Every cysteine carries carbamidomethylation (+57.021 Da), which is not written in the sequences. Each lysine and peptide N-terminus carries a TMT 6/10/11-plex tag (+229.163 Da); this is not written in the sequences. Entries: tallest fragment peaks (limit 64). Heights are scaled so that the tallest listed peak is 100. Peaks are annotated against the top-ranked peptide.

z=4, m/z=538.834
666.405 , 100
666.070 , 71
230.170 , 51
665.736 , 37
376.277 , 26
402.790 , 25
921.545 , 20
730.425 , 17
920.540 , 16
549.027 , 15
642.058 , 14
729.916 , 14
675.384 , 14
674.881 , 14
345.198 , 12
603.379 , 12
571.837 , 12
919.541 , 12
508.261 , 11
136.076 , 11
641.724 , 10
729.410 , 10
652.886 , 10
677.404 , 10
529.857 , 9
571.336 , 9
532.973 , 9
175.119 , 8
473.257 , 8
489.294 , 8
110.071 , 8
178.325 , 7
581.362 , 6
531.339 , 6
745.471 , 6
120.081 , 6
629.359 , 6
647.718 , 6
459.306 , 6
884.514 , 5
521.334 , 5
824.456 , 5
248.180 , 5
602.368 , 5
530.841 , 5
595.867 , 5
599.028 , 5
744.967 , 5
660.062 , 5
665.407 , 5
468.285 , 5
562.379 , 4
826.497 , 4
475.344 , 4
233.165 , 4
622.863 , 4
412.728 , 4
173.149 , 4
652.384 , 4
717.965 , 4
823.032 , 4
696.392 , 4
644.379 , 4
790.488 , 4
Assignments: y1 +K = 376.277, y3(2+) +AK = 402.790, y7(2+) = 717.965, y9(2+) +PL = 823.032, y9(3+) = 549.027, y10(3+) +Y = 603.379, b1 +D = 345.198, b2 +Y = 508.261, b8(2+) = 674.881, imm(Y) = 136.076, whole tag = 230.170, b8(2+) 13C = 675.384
Peptide matches: {"DYPLASKDAKK": "probable"}
Chemical formula: C87[13C]16H170N18[15N]4O26 | Backbone bonds with an ion: 5 of 10 | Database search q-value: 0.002 | Protein match: Inosine-5'-monophosphate dehydrogenase 2 (IMPDH2, P12268) | Position in protein: 232-242 | Neutral mass: 2151.307 Da

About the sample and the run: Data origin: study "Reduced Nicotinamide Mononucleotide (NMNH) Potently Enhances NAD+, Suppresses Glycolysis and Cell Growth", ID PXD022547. organism=Homo sapiens. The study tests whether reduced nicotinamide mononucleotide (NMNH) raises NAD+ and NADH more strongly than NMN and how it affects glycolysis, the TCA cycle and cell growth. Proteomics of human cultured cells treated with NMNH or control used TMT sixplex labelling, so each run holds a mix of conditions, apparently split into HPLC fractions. For digestion, trypsin was used. Mass spectrometer Orbitrap Fusion Lumos, fragmentation HCD.